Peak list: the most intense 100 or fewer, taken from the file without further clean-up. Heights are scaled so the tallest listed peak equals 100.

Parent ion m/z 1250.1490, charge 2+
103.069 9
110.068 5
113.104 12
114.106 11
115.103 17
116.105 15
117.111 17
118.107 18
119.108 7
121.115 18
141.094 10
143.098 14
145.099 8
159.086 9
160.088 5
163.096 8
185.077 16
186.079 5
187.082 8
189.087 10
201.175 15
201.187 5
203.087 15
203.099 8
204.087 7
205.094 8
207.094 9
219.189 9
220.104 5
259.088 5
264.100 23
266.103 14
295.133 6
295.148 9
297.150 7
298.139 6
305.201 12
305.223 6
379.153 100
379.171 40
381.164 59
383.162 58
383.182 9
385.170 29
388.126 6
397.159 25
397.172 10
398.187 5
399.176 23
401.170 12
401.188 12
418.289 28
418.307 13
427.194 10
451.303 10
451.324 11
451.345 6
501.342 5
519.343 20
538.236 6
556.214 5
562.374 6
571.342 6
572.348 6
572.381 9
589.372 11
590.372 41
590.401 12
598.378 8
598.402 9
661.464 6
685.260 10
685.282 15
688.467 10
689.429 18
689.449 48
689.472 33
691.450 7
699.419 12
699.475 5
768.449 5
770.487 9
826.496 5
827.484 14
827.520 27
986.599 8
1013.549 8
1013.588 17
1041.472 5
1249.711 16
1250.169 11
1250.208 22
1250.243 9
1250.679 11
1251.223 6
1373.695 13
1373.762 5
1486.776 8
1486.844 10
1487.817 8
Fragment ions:
451.324  y1
598.378  y2
770.487  y4
827.484  y5
1013.588  y6
418.289  b1
519.343  b2
590.372  b3
689.449  b4
986.599  b7
1373.695  b10
1486.776  b11
501.342  b2-H2O
572.381  b3-H2O
298.139  int(PAE)
113.104  reporter ion
114.106  reporter ion
115.103  reporter ion
116.105  reporter ion
117.111  reporter ion
118.107  reporter ion
119.108  reporter ion
121.115  reporter ion
Proposed sequence: (itraq8)-ITAVPAEEEEIWGATFK(itraq8)
Estimated confidence: 0.99
Molecular formula: C101[13C]14H179N25[15N]2O34
Monoisotopic mass: 2498.3518 Da
Bonds covered: 11 of 16
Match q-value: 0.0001
Residues the ladder does not order: P5-E7, A14-T15

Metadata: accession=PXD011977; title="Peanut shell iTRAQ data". Organism of origin: Arachis hypogaea. Conditions of this sample: run type: fraction series; material: shell; extract: high-pH reversed-phase peptide fraction; itraq channels: mixed treatment conditions. The proteins had been digested by trypsin. MS instrument: TripleTOF 5600.